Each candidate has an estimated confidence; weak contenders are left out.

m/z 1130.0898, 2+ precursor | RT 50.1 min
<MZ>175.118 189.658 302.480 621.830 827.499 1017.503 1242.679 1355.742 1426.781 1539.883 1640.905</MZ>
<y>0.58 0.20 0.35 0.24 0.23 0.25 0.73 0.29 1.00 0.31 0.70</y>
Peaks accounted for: 175.118 is y1 +R; 827.499 is y7; 1242.679 is y11; 621.830 is y11(2+); 1355.742 is y12 +I; 1426.781 is y13 +A; 1539.883 is y14 +I; 1640.905 is y15 +T; 1017.503 is b10
Ranked matches:
1) GAHSEHTIAITEQGPIILTDR 0.90
PTMs: none
Elemental formula: C97H159N29O33
Calculated mass: 2258.1655 Da
Mass error: -0.2 ppm
Intensity explained: 89%
Bond coverage: 7 of 20

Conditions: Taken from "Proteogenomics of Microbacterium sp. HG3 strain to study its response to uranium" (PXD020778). The sample was obtained from Microbacterium sp. Recorded for this sample: strain: HG3. Cleaved with trypsin. Instrument used: Q Exactive HF.